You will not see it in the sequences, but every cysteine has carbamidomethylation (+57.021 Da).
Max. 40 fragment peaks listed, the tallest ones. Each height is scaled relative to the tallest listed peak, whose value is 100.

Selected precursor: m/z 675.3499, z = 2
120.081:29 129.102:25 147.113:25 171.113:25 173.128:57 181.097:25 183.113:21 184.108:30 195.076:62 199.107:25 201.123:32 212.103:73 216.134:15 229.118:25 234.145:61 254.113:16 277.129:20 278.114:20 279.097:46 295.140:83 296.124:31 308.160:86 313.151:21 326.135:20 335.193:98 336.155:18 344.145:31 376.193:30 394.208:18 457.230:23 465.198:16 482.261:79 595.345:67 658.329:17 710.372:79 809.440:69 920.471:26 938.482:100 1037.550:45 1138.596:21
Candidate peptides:
- NPTVEVDLFTSK [confident]
Modifications: none
Calculated monoisotopic mass: 1348.6874 Da
Precursor error: -1.6 ppm
Protein: Alpha-enolase (ENO1, P06733)
Protein's organism: Homo sapiens
Measured neutral mass: 1348.685 Da
Specificity: one end was not made by the enzyme
Explained peaks:
imm(F) 120.081
y(1)-18 129.102
y(1) 147.113
int PT-28 171.113
int TV-28 173.128
int PT-18 181.097
int TV-18 183.113
a(2) 184.108
b(2)-17 195.076
int PT 199.107
int TV 201.123
b(2) 212.103
y(2)-18 216.134
int VE 229.118
y(2) 234.145
b(3)-18 295.140
b(3)-17 296.124
b(3) 313.151
int EVD-18 326.135
y(3) 335.193
int FTS 336.155
int EVD 344.145
b(4)-18 394.208
int EVDL 457.230
y(4) 482.261
y(5) 595.345
y(6) 710.372
y(7) 809.440
y(8)-18 920.471
y(8) 938.482
y(9) 1037.550
y(10) 1138.596

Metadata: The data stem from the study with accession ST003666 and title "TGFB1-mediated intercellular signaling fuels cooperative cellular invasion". This one is from Homo sapiens. Enzymatic digestion was performed using trypsin. The mass spectrometer used was Thermo Orbitrap Fusion Lumos Tribrid, with HCD as the fragmentation method.